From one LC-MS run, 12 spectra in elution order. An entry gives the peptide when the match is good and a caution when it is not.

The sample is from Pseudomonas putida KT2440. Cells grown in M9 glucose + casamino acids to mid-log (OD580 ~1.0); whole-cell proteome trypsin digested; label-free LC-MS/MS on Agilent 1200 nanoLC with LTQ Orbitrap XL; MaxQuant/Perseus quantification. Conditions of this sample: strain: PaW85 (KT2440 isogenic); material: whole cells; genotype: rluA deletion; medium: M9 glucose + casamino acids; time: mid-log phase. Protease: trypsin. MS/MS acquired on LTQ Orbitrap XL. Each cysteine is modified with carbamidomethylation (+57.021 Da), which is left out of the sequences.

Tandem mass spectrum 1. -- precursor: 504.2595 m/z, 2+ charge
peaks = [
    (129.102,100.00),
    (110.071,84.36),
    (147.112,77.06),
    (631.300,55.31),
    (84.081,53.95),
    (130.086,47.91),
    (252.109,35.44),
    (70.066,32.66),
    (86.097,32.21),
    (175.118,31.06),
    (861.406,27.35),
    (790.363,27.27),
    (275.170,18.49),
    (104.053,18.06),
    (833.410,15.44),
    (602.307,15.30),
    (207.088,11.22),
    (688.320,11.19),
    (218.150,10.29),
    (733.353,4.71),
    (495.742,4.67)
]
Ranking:
1. RVQSMMGAK, 0.99
Elemental formula: C40H74N14O12S2 | Precursor mass error: -0.8 ppm | Share of listed intensity explained: 59% | Cleavages seen: 4 of 8 | Source protein: methylmalonate-semialdehyde dehydrogenase (CoA acylating) (mmsA-II, Q88E01) | Position in protein: 254-262 | Organism: Pseudomonas putida
Peak assignments:
84.081,imm. K-NH3
104.053,imm. M
129.102,y1-H2O
130.086,y1-NH3
147.112,y1
218.150,y2
275.170,y3
495.742,parent-NH3++
602.307,b5
733.353,b6
790.363,b7
833.410,a8
861.406,b8

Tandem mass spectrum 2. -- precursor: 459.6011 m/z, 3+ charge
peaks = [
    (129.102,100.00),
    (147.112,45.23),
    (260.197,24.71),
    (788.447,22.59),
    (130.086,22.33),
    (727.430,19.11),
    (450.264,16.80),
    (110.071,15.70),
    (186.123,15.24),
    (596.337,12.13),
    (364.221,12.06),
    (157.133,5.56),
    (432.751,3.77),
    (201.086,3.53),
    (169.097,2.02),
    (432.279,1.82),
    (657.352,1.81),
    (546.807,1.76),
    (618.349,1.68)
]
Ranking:
1. GKVVEHPAAELVK, 0.90
Elemental formula: C62H105N17O18 | Precursor mass error: -0.6 ppm | Share of listed intensity explained: 77% | Cleavages seen: 5 of 12 | Source protein: Glycerophosphoryl diester phosphodiesterase (ugpQ, Q88KY7) | Position in protein: 61-73 | Organism: Pseudomonas putida
Peak assignments:
110.071,imm. H
129.102,y1-H2O
130.086,y1-NH3
147.112,y1
169.097,b2-NH3
186.123,b2
201.086,int(AE)
364.221,y7++
432.751,y8++
546.807,y10++
596.337,y11++
727.430,y7

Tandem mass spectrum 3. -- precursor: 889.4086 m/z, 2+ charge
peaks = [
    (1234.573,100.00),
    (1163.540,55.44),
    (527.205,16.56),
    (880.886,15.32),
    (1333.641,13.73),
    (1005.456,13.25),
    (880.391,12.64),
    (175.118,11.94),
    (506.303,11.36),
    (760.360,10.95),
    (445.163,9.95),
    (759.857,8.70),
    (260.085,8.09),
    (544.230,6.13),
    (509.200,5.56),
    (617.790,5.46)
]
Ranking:
1. GSDANVAGTSNGKEWER, 0.90
Elemental formula: C72H112N24O29 | Precursor mass error: -0.0 ppm | Share of listed intensity explained: 94% | Cleavages seen: 6 of 16 | Source protein: Basic-amino-acid specific porin OprD (oprD, Q88NK1) | Position in protein: 353-369 | Organism: Pseudomonas putida
Peak assignments:
175.118,y1
260.085,b3
445.163,b5
527.205,b6-NH3
544.230,b6
617.790,y11++
759.857,y14++
760.360,y14++ 13C
880.391,parent-H2O++
880.886,parent-NH3++
1005.456,y8
1163.540,y10
1234.573,y11
1333.641,y12

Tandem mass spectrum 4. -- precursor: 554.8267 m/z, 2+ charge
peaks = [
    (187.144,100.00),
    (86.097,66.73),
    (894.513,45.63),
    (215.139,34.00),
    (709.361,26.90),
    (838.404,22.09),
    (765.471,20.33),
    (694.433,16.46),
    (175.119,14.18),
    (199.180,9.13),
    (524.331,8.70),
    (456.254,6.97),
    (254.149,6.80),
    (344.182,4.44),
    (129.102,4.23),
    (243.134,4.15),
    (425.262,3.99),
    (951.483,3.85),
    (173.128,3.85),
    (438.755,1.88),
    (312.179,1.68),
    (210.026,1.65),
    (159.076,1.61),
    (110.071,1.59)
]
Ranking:
1. TIEAGLVIHR, 0.99
Elemental formula: C49H85N15O14 | Precursor mass error: -1.1 ppm | Share of listed intensity explained: 79% | Cleavages seen: 7 of 9 | Source protein: RNA polymerase-associated protein RapA (rapA, Q88NR0) | Position in protein: 184-193 | Organism: Pseudomonas putida
Peak assignments:
86.097,imm. L/I
110.071,imm. H
175.119,y1
187.144,a2
215.139,b2
243.134,int(IE)
312.179,y2
344.182,b3
425.262,y3
438.755,y8-H2O++
524.331,y4
694.433,y6
765.471,y7
894.513,y8

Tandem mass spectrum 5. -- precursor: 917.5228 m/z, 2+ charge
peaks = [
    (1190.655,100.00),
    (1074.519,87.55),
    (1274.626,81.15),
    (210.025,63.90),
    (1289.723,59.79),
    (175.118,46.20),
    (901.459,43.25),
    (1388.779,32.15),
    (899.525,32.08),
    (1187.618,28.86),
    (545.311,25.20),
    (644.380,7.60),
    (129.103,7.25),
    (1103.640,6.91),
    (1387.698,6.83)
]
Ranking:
1. KSVMVVSADVYRPAAIK, 0.90
Elemental formula: C82H140N22O23S | Precursor mass error: +7.0 ppm | Share of listed intensity explained: 37% | Cleavages seen: 3 of 16 | Source protein: Signal recognition particle protein (ffh, Q88MV7) | Position in protein: 130-146 | Organism: Pseudomonas putida
Peak assignments:
129.103,y1-H2O
545.311,b5
644.380,b6
1190.655,y11
1289.723,y12
1388.779,y13

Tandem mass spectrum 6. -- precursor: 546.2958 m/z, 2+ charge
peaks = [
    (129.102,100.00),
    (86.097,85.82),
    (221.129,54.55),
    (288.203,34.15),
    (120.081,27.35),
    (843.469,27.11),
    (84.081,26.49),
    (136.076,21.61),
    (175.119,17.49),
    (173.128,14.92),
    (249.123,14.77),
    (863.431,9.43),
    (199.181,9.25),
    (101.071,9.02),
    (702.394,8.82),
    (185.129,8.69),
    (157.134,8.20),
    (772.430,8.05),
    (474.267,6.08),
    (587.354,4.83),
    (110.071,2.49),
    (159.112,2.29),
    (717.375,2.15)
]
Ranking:
1. TFANAIAEVR, 0.99
Elemental formula: C48H78N14O15 | Precursor mass error: -0.1 ppm | Share of listed intensity explained: 52% | Cleavages seen: 5 of 9 | Source protein: Bifunctional protein PutA (putA, Q88D80) | Position in protein: 733-742 | Organism: Pseudomonas putida
Peak assignments:
86.097,imm. L/I
120.081,imm. F
157.134,int(AI-CO)
175.119,y1
185.129,int(AI)
221.129,a2
249.123,b2
474.267,y4
587.354,y5
772.430,y7
843.469,y8

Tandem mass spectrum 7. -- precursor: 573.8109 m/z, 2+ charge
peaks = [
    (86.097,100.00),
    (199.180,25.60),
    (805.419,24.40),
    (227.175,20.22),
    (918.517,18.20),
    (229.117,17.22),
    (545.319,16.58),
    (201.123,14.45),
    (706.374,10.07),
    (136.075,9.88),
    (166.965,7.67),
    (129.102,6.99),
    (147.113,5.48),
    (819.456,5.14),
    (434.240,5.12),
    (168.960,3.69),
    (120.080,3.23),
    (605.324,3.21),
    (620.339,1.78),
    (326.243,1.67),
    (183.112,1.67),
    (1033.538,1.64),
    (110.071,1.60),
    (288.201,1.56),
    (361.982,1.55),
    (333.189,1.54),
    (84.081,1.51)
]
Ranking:
1. LDIGQSVTWK, 0.99
Elemental formula: C52H83N13O16 | Precursor mass error: -0.7 ppm | Share of listed intensity explained: 58% | Cleavages seen: 7 of 9 | Source protein: Dihydrolipoyl dehydrogenase (lpdV, Q88EP9) | Position in protein: 83-92 | Organism: Pseudomonas putida
Peak assignments:
84.081,imm. K-NH3
86.097,imm. L/I
129.102,y1-H2O
147.113,y1
201.123,a2
229.117,b2
333.189,y2
434.240,y3
620.339,y5
805.419,y7
1033.538,y9

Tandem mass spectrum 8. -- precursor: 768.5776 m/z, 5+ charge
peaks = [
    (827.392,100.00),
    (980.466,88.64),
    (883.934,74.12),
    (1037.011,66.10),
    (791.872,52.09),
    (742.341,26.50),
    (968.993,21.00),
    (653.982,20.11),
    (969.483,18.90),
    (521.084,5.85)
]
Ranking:
1. VKAQDRDGKPFELECEGLLAVCVQHEFDHLNGK, 0.60
Peak assignments:
653.982,b17+++
742.341,y12++
791.872,y13++
827.392,y14++
883.934,y15++
968.993,y17++
980.466,b17++
1037.011,b18++

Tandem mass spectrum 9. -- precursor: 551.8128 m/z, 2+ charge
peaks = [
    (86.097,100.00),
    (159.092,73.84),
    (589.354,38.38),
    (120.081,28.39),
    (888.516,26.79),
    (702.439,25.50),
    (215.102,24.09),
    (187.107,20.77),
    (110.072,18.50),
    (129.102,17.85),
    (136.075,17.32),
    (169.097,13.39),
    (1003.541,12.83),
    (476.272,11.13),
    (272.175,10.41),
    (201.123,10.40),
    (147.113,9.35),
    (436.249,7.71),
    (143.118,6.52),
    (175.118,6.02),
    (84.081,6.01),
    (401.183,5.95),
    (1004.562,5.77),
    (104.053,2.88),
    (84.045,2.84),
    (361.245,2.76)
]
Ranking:
1. VDWLIDTLK, 0.99
Elemental formula: C52H83N11O15 | Precursor mass error: +3.7 ppm | Share of listed intensity explained: 76% | Cleavages seen: 7 of 8 | Source protein: RNA polymerase-associated protein RapA (rapA, Q88NR0) | Position in protein: 474-482 | Organism: Pseudomonas putida
Peak assignments:
84.081,imm. K-NH3
86.097,imm. L/I
129.102,y1-H2O
147.113,y1
159.092,imm. W
187.107,a2
215.102,b2
361.245,y3
401.183,b3
436.249,y7-NH3++
476.272,y4
589.354,y5
702.439,y6
888.516,y7
1003.541,y8

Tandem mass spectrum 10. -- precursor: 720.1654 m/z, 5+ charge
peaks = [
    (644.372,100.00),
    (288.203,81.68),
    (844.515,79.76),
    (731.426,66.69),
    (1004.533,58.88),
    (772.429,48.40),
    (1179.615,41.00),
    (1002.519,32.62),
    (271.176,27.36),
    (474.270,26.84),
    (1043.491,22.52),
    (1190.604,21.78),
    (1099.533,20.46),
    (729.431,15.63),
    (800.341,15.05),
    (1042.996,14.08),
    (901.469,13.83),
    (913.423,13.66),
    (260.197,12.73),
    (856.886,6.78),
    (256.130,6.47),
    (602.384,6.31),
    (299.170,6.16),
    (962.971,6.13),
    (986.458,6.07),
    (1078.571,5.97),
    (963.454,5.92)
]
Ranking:
1. GGAISSVVPMVSHVDHTEHDVDILVTEQGLADLR, 0.60
Peak assignments:
271.176,y2-NH3
288.203,y2
299.170,b4
474.270,y4
644.372,y6
772.429,y7
901.469,y8
1002.519,y9

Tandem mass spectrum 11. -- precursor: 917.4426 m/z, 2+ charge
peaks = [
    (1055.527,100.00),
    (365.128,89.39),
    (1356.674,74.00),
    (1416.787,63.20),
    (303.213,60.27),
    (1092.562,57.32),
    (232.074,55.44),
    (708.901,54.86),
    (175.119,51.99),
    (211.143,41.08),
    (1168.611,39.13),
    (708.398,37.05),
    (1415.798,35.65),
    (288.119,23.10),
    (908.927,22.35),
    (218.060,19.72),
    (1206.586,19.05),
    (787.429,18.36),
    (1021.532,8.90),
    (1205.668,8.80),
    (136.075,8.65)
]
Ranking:
1. CGFLGMLHMEIIQER, 0.99
Elemental formula: C79H128N22O22S3 | Precursor mass error: -1.6 ppm | Share of listed intensity explained: 47% | Cleavages seen: 7 of 14 | Source protein: Elongation factor 4 (lepA, Q88MY7) | Position in protein: 343-357 | Organism: Pseudomonas putida
Peak assignments:
175.119,y1
218.060,b2
365.128,b3
787.429,y6
908.927,parent-NH3++
1055.527,y8
1168.611,y9
1356.674,y11

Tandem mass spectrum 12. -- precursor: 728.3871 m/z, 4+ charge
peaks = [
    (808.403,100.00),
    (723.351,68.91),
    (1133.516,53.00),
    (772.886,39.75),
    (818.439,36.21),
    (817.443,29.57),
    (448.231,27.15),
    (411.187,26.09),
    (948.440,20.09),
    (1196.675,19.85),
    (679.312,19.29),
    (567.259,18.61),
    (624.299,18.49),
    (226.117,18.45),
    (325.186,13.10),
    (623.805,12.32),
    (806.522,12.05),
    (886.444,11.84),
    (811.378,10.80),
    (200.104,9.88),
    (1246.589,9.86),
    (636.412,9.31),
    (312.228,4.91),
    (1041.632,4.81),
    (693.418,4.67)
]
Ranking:
1. VVLPQVGLFADGVAVAQIGQHTFDICR, 0.99
Elemental formula: C131H208N36O37S | Precursor mass error: -1.0 ppm | Share of listed intensity explained: 81% | Cleavages seen: 14 of 26 | Source protein: L-threonine dehydratase (ilvA-II, Q88CN1) | Position in protein: 220-246 | Organism: Pseudomonas putida
Peak assignments:
200.104,int(AQ)
226.117,int(PQ)
312.228,b3
325.186,int(PQV)
448.231,y3
567.259,y9++
623.805,y10++
636.412,b6
679.312,y11-NH3++
693.418,b7
723.351,y12++
772.886,y13++
806.522,b8
808.403,y14++
811.378,y6
886.444,y16++
948.440,y7
1133.516,y9
1196.675,b12
1246.589,y10